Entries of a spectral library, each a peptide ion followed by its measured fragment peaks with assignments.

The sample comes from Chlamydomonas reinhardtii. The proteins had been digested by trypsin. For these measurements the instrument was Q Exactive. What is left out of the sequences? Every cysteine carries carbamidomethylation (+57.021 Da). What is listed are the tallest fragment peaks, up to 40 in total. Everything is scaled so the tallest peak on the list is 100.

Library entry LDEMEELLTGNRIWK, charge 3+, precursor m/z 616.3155
197.131 13
229.121 17 b2
336.155 17
354.168 13
358.160 15 b3
401.224 10
437.757 15 y7^2
471.185 12 b4-H2O
512.338 10
530.204 11
551.339 13
555.226 8
606.353 14 y10-H2O^2
607.831 11
633.333 10
660.367 14
671.360 10 y11-NH3^2
671.870 17
676.742 13
679.857 10
679.886 16 y11^2
680.376 30
701.851 14
745.871 16
745.899 26
757.448 8
773.444 17 y6
801.409 10 y13-NH3^2
804.447 8
809.926 27 y13^2
840.403 9
857.476 6 y7-NH3
860.382 10 b7
869.430 6
870.466 7
874.487 18 y7
960.566 7
987.561 13 y8
1358.739 9 y11
1733.855 100 y14
Confidence: near certain, 99%